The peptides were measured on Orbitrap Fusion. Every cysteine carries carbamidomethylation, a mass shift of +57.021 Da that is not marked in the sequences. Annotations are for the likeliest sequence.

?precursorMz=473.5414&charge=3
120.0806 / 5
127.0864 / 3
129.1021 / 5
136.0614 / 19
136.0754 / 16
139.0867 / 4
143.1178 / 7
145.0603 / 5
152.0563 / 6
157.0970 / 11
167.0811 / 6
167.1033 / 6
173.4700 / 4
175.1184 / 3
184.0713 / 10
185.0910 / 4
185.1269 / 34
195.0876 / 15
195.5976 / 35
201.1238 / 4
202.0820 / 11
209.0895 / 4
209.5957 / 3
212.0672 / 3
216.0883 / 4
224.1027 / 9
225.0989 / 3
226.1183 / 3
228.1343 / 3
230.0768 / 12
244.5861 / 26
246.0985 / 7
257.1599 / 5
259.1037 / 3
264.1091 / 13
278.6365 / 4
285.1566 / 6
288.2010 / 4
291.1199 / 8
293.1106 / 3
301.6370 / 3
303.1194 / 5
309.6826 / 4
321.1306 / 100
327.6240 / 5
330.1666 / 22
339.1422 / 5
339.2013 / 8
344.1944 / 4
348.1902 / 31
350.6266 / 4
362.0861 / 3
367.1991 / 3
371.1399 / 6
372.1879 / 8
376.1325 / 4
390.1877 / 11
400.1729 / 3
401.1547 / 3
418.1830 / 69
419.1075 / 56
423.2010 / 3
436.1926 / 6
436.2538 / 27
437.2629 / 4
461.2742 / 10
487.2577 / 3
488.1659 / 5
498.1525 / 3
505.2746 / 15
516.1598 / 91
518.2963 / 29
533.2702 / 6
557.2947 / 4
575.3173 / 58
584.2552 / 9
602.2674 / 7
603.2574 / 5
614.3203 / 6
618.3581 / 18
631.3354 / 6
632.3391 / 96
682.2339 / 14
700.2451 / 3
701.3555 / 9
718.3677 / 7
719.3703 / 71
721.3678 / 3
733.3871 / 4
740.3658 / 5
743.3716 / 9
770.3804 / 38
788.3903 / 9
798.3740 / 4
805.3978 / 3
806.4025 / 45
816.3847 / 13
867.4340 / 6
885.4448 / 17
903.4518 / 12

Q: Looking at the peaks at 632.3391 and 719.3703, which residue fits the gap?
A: The match is serine (S): gap 87.0312, residue mass 87.0320.

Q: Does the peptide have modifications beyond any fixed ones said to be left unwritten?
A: Yes, modified as follows: phosphorylation on S3 and a heavy SILAC label on R14.

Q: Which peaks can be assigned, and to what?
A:
mz,ion
136.0754,immonium Y
145.0603,int(SG)
157.0970,int(PS-CO)
167.0811,int(PS-H2O)
184.0713,int(SGG-H2O)
185.0910,int(PS)
185.1269,y1
195.0876,b2
202.0820,int(SGG)
209.5957,b5-H3PO4++
228.1343,int(GGL)
259.1037,int(SGGG)
264.1091,b3-H3PO4
285.1566,int(GGGL)
301.6370,b7-H3PO4++
321.1306,b4-H3PO4
348.1902,y2
350.6266,b7++
362.0861,b3
418.1830,b5-H3PO4
419.1075,b4
461.2742,y3
488.1659,a5
498.1525,b5-H2O
516.1598,b5
518.2963,y4
575.3173,y5
602.2674,b7-H3PO4
632.3391,y6
682.2339,b7-H2O
700.2451,b7
701.3555,y7-H2O
719.3703,y7
788.3903,y8-H2O
806.4025,y8
885.4448,y9-H2O
903.4518,y9

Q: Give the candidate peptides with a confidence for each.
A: HGS[Phospho]GPPSSGGGLYR[Label:13C(6)15N(4)] (99%)

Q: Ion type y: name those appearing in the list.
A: y1, y2, y3, y4, y5, y6, y7, y8 and y9.

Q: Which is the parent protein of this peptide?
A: Chromobox protein homolog 8 (CBX8, Q9HC52), residues 309 to 322.